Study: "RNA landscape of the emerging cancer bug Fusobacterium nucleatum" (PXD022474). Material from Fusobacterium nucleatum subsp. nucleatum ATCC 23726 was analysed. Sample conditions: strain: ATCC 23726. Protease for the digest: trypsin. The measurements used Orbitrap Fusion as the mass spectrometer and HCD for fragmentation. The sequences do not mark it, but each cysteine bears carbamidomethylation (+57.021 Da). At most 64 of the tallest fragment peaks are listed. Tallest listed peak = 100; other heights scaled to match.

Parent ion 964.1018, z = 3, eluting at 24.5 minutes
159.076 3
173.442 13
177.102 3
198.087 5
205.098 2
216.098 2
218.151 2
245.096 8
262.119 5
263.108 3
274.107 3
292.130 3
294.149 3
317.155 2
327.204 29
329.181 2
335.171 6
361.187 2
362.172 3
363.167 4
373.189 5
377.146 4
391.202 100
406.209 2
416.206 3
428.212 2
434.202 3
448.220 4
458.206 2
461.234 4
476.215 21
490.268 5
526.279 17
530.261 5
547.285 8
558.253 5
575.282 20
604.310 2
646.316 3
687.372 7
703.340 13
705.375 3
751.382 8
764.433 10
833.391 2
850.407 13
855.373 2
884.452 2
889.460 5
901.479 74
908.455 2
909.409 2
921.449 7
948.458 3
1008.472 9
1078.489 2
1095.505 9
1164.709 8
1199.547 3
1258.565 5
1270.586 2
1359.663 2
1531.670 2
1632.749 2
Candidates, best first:
1. ASGFASSAVGHTNTASGEYSSAFGANNEAK [very strong]
Modified residues: none
Error: +1.2 ppm
Intensity explained: 26%
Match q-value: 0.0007
Precursor neutral mass: 2889.284 Da
Order not fixed by the main ion series: A1-S2, S6-T12, N13-A15, S16-E18, N27-E28, A29-K30
Peak annotations:
159.076,b2
198.087,b3-18
216.098,b3
218.151,y2
292.130,int SGF
329.181,y3-18
335.171,a4
363.167,b4
406.209,a5
434.202,b5
461.234,y4
558.253,y5-17
575.282,y5
646.316,y6
703.340,y7
833.391,y8-17
850.407,y8
909.409,y18^2
921.449,y9
1008.472,y10
1078.489,y11-17
1095.505,y11
1258.565,y12
1270.586,b14-18
1531.670,y15
1632.749,b18